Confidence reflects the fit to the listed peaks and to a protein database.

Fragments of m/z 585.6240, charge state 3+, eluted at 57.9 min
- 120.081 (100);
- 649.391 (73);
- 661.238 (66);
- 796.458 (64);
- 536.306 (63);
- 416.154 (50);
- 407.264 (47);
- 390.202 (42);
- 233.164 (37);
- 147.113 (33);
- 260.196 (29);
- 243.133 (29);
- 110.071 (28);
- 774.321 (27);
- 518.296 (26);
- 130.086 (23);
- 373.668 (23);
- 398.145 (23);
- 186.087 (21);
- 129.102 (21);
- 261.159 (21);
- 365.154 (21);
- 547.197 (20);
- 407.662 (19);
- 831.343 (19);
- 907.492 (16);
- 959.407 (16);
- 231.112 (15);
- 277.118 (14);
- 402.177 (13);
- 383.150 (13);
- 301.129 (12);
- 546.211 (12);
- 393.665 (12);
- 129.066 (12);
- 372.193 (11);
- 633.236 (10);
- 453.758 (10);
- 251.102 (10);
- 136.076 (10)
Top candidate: DYHMNLGQFLEFLK - 0.99
Calculated mass: 1753.8498 Da
Error: +0.2 ppm
Matched intensity: 90%
Protein match: RWD domain-containing protein 2A (RWDD2A, Q9UIY3)
Position in protein: 258-271
Protein's organism: Homo sapiens
Ion assignments:
- 120.081 (100) = immonium F;
- 649.391 (73) = y5;
- 661.238 (66) = b5;
- 796.458 (64) = y6;
- 536.306 (63) = y4;
- 416.154 (50) = b3;
- 407.264 (47) = y3;
- 390.202 (42) = internal-FLE;
- 233.164 (37) = internal-FL-28;
- 147.113 (33) = y1;
- 260.196 (29) = y2;
- 243.133 (29) = internal-LE;
- 110.071 (28) = immonium H;
- 774.321 (27) = b6;
- 518.296 (26) = y4-18;
- 130.086 (23) = y1-17;
- 373.668 (23) = unknown;
- 398.145 (23) = b3-18;
- 186.087 (21) = internal-GQ;
- 129.102 (21) = y1-18;
- 261.159 (21) = internal-FL;
- 365.154 (21) = unknown;
- 547.197 (20) = b4;
- 407.662 (19) = b7-17^2;
- 831.343 (19) = b7;
- 907.492 (16) = y7-17;
- 959.407 (16) = b8;
- 231.112 (15) = unknown;
- 277.118 (14) = internal-EF;
- 402.177 (13) = unknown;
- 383.150 (13) = internal-HMN;
- 301.129 (12) = internal-YH;
- 546.211 (12) = internal-YHMN;
- 393.665 (12) = unknown;
- 129.066 (12) = unknown;
- 372.193 (11) = internal-FLE-18;
- 633.236 (10) = unknown;
- 453.758 (10) = y7-18^2;
- 251.102 (10) = a2;
- 136.076 (10) = immonium Y

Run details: Sample origin: Homo sapiens. Tandem mass spectra were obtained by HCD.